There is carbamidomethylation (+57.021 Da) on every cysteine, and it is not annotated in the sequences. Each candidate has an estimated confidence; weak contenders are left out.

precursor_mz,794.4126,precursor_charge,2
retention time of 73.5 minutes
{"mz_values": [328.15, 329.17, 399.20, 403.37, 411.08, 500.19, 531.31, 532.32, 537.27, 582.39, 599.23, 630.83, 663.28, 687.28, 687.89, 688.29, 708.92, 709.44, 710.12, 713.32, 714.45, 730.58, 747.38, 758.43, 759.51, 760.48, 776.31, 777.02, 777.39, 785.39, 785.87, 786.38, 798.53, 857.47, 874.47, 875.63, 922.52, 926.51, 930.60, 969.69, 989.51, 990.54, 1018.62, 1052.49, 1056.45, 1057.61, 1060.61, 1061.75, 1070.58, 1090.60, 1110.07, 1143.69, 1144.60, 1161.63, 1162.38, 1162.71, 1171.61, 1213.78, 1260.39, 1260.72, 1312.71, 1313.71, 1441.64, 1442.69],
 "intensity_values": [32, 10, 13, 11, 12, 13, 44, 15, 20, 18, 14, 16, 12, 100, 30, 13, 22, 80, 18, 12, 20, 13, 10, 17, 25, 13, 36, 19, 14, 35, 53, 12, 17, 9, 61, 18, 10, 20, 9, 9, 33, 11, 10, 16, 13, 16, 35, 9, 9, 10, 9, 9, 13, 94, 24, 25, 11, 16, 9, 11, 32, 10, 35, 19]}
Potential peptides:
#1 VDLVTADDLDRVEK (prob. 0.99)
Modified residues: none
Calculated monoisotopic mass: 1586.8152 Da
Precursor error: -2.8 ppm
Bond coverage: 10 of 13
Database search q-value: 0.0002
Protein match: CobW C-terminal domain-containing protein (AB1Y20_004920, A0AB34IY23)
Location: 168-181
Peak identities:
  687.28 y_12++
  1161.63 y_10
  874.47 y_7
  785.87 prec-H2O++
  531.31 y_4
  1441.64 b_13
  1060.61 y_9
  989.51 y_8
  1312.71 b_12
  328.15 b_3
  759.51 y_6
  714.45 b_7
  1442.69 b_13 13C
  875.63 y_7 13C
  1057.61 b_10
  630.83 y_11++
  532.32 y_4 13C
  599.23 b_6
  760.48 y_6 13C
  399.20 a_4
  1144.60 y_10-NH3
  990.54 y_8 13C
  1260.72 y_11
  1313.71 b_12 13C
  1061.75 y_9 13C
  857.47 y_7-NH3

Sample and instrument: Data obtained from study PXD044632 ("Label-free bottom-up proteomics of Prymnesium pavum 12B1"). The biological source of the sample is Prymnesium parvum. The sample: strain: 12B1; material: lyophilized cell pellet; extract: tryptic peptides (urea/SDS lysate). The peptides come from proteins digested with trypsin. The measurements used Orbitrap Fusion as the mass spectrometer and CID for fragmentation. Fragments were measured at unit resolution, so match them within 0.5 m/z.